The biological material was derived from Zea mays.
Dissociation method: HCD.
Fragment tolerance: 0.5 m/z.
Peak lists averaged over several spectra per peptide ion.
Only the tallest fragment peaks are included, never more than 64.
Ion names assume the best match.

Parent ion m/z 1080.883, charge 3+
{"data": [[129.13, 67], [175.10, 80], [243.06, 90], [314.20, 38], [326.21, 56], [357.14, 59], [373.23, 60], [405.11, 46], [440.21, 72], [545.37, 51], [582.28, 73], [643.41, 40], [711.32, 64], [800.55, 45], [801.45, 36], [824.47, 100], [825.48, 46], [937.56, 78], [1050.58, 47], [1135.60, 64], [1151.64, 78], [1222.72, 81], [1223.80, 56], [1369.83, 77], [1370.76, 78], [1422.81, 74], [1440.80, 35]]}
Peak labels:
175.10 y1
582.28 y5
711.32 y6
824.47 y7
937.56 y8
1050.58 y9
1151.64 y10
1222.72 y11
1369.83 y12
1440.80 y13
373.23 b3
1422.81 y13-H2O
243.06 b2-NH3
825.48 y7 13C
1223.80 y11 13C
Suggested sequence: QMIETGEGIDWAVGEALAFATLIIEGNHVR (probable)
Mods: none
Calculated monoisotopic mass: 3239.6285 Da
Matched intensity: 61%
Bond coverage: 11 of 29
Order not fixed by the main ion series: Q1-I3, E4-L17, G26-V29